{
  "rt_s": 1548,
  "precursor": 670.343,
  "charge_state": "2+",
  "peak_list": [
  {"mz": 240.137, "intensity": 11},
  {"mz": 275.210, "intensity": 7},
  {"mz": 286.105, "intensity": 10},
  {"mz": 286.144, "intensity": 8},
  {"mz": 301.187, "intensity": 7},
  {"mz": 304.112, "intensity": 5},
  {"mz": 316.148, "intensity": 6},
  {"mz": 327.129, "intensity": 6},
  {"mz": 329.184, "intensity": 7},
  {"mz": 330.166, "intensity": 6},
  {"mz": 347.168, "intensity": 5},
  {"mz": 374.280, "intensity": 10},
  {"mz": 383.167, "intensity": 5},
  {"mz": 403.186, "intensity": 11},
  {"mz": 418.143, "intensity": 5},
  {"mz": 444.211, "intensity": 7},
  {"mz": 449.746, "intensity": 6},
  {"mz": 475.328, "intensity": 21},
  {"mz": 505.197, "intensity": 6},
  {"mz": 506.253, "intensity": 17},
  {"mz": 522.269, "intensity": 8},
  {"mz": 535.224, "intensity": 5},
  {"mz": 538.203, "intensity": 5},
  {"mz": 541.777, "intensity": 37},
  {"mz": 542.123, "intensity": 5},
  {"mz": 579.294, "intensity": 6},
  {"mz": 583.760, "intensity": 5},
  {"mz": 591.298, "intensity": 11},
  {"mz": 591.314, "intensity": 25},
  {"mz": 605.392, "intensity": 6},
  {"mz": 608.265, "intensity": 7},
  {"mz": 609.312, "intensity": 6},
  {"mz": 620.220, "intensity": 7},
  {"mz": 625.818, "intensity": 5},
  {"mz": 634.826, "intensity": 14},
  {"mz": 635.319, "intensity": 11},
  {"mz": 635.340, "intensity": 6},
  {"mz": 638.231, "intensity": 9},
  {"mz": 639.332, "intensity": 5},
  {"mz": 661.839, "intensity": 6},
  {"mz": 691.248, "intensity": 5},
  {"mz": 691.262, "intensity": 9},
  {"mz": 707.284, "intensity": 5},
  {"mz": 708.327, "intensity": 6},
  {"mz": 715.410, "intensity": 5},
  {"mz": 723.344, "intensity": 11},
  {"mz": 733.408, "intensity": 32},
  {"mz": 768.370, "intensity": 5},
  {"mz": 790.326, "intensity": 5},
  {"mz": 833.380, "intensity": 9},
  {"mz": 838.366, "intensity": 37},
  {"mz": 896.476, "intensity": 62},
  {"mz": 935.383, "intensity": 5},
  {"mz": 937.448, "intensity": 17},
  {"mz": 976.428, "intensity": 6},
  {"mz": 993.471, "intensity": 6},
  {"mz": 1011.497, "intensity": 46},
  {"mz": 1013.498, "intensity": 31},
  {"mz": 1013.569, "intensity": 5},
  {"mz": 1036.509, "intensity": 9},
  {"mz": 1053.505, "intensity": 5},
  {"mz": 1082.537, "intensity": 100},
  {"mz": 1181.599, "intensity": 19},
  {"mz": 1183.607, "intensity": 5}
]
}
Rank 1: ASVADYEETVKK
P(correct): 0.99
Mods: none
Formula: C58H94N14O22
Theoretical neutral mass: 1338.6667 Da
Intensity explained: 56%
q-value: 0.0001
Observed mass: 1338.671 Da
Cleavage: one end was not made by the enzyme
Order not fixed by the main ion series: none
Peak labels: 240.14 b3-H2O; 275.21 y2; 286.14 VAD internal; 301.19 a4; 329.18 b4; 330.17 ETV internal; 374.28 y3; 444.21 b5; 475.33 y4; 506.25 y8(2+); 541.78 y9(2+); 591.31 y10(2+); 625.82 y11-H2O(2+); 634.83 y11(2+); 661.84 parent-NH3(2+); 715.41 y6-H2O; 733.41 y6; 896.48 y7; 1011.50 y8; 1082.54 y9; 1181.60 y10

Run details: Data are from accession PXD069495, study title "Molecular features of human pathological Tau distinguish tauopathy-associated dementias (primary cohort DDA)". The sample was sourced from Homo sapiens. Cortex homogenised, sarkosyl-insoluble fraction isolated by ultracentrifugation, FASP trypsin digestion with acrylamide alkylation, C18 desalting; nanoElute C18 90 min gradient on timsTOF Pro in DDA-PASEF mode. Sample conditions: material: cerebral cortex; clinical group: Alzheimer disease; extract: sarkosyl-insoluble fraction. Digestion: trypsin. Tandem mass spectra were obtained on timsTOF Pro.